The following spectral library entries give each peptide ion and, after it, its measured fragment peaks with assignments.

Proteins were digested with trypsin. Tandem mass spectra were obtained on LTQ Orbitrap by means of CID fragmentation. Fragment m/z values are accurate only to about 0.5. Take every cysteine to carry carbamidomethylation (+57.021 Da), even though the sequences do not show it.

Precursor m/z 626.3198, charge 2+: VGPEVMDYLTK
227.19  3; 326.21  2;
337.17  2; 355.38  1;
361.35  1 "y3"; 365.34  3 "b4-H2O";
383.33  3 "b4"; 454.37  2;
464.30  3 "b5-H2O"; 482.42  5 "b5";
524.40  7 "y4"; 539.36  2;
548.42  100 "y9 2+"; 572.45  2;
576.95  11 "y10 2+"; 613.38  2 "b6";
617.52  2 "p-H2O 2+"; 639.53  6 "y5";
728.34  4 "b7"; 770.46  27 "y6";
771.45  1 "y6 iso1"; 869.42  13 "y7";
998.64  2 "y8"; 1004.49  2 "b9";
1087.43  1; 1095.62  3 "y9";
1105.47  1; 1152.67  3 "y10"
Probability: 0.99